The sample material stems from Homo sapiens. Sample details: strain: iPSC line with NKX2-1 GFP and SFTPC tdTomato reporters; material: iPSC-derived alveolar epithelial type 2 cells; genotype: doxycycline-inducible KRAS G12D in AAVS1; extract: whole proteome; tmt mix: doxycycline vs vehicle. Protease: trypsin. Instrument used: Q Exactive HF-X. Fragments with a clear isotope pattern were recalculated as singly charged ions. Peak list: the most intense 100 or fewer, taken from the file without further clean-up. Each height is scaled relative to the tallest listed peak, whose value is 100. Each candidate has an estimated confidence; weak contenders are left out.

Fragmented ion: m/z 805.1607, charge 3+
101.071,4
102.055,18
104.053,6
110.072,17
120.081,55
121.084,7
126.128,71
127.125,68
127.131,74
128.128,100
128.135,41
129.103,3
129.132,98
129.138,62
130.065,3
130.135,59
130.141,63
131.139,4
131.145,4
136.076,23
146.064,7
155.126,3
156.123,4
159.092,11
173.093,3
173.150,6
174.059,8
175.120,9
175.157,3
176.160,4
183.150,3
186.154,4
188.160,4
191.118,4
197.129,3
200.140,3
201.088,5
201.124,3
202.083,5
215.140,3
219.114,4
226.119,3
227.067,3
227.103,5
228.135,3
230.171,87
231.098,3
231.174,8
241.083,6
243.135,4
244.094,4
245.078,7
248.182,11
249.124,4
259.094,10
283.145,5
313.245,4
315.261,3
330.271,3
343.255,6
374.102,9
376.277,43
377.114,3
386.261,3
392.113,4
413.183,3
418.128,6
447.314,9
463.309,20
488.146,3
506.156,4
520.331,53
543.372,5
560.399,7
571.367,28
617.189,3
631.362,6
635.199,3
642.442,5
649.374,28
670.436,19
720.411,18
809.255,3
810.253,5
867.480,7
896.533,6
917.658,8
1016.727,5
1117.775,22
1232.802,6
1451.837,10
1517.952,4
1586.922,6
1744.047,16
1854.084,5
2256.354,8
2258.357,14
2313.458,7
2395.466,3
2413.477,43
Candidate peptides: {"[+229.1629]-LK[+100.0160]VPEWVDTVK[+229.1629]LAK[+229.1629]": 0.90}
Modifications: a TMT 6/10/11-plex tag on the N-terminus, succinylation on K2, a TMT 6/10/11-plex tag on K11 and a TMT 6/10/11-plex tag on K14; Error: +0.1 ppm; Matched intensity: 67%; Backbone bonds with an ion: 11 of 13; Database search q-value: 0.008; Protein match: Small ribosomal subunit protein eS19 (RPS19, P39019); Position in protein: 28-41; Species: Homo sapiens; Neutral mass: 2412.460 Da; Order not fixed by the main ion series: P4-E5, W6-V7
Fragment matches:
  376.277 y1
  447.314 y2
  560.399 y3
  917.658 y4
  1016.727 y5
  1117.775 y6
  1232.802 y7
  1517.952 y9
  1744.047 y11
  343.255 b1
  571.367 b2
  670.436 b3
  896.533 b5
  1854.084 b11
  315.261 a1
  543.372 a2
  642.442 a3
  2413.477 precursor
  413.183 internal-PEW
  102.055 imm E
  159.092 imm W
  230.171 tag ion
  126.128 tag reporter
  127.125 tag reporter
  127.131 tag reporter
  128.128 tag reporter
  128.135 tag reporter
  129.132 tag reporter
  129.138 tag reporter
  130.135 tag reporter
  130.141 tag reporter
  131.139 tag reporter
  131.145 tag reporter
  231.174 tag ion isotope